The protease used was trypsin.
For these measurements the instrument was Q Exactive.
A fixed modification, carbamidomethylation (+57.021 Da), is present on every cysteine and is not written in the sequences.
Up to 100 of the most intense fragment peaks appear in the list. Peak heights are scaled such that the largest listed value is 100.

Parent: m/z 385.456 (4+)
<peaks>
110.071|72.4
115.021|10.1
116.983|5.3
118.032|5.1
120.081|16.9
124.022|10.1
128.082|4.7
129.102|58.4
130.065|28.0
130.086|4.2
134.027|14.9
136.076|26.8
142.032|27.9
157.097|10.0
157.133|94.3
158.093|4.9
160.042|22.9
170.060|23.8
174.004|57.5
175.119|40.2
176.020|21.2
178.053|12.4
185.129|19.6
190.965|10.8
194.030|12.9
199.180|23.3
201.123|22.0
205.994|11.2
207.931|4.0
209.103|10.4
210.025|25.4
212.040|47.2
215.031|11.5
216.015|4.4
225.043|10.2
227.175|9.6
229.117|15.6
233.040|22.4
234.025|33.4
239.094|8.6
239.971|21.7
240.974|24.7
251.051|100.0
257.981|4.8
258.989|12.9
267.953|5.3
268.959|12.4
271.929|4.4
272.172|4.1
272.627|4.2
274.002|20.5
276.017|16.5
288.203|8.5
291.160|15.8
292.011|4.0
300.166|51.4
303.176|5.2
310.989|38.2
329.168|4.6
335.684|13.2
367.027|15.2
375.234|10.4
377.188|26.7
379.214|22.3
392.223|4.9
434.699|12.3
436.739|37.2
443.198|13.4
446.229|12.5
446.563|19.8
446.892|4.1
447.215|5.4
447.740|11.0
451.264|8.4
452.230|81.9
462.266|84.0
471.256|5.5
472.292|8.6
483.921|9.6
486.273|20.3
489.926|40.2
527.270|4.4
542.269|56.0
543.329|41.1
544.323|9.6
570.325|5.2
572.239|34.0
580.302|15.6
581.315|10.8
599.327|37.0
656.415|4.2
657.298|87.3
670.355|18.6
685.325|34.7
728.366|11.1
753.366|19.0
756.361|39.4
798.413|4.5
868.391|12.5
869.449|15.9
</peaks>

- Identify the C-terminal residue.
  Arginine, R.

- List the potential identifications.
  ALGRNDELAHSSIR
Probability: 99%

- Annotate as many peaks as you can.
  157.133  a2
462.266  y4
452.230  y12+++
110.071  immonium H
300.166  y5++
175.119  y1
489.926  y13+++
756.361  b7
599.327  y5
185.129  b2
670.355  y6
869.449  b8
291.160  y5-H2O++
443.198  internal GRND
335.684  y6++
728.366  a7
447.740  y8-H2O++
581.315  y5-H2O
375.234  y3
288.203  y2
158.093  y1-NH3
392.223  y7++

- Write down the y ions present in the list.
  y1, y2, y3, y4, y5, y6, y7, y12 and y13.

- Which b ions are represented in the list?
  b2, b7 and b8.

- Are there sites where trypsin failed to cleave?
  Missed after R4; count 1.

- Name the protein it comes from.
  Cysteine desulfurase IscS (iscS, Q9HXI8), residues 341 to 354.